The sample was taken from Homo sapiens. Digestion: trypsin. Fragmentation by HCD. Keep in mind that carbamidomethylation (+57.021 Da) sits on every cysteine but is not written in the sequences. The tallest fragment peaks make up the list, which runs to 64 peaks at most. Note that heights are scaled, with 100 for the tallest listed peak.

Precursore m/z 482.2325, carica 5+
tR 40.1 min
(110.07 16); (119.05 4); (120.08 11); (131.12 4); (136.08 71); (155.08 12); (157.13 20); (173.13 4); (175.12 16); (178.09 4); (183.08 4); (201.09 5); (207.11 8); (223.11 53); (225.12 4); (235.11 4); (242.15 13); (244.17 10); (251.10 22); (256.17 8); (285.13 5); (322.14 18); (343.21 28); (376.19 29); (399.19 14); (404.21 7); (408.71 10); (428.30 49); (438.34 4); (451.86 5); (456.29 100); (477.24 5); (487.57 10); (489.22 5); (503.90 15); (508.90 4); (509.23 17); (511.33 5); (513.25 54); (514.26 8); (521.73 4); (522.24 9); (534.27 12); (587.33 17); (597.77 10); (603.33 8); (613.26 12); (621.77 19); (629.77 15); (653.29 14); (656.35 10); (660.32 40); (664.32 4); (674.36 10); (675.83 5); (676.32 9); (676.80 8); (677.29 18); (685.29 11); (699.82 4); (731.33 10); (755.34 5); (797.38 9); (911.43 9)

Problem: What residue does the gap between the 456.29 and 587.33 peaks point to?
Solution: With a residue mass of 131.04, methionine (M) matches the gap of 131.04.

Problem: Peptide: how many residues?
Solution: 20 residues long.

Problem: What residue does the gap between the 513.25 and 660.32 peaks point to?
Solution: Difference 147.07, in line with phenylalanine (F) (residue mass 147.07).

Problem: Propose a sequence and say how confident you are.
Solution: RVSIMSYALQAEM(ox)NHFHSNR - secure

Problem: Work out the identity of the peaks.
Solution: y1 +R at 175.12, y3 +SN at 376.19, y4 +H at 513.25, y5 +F at 660.32, y6 +H at 797.38, y6²⁺ at 399.19, y7 +N at 911.43, y10²⁺ +AEM(ox) at 629.77, b2 +RV at 256.17, b3 +S at 343.21, b4 +I at 456.29, b5 +M at 587.33, b6 +S at 674.36, y10-CH4SO²⁺ at 597.77, y11-NH3²⁺ at 685.29, b2-NH3²⁺ at 120.08, b6-H2O at 656.35, a4 at 428.30, internal AE-H2O at 183.08, internal AE at 201.09, internal YA-CO at 207.11, internal SY-CO at 223.11, internal YA at 235.11, internal LQ at 242.15, internal SY at 251.10, internal HF at 285.13, internal SYA at 322.14, imm(H) at 110.07, imm(Y) at 136.08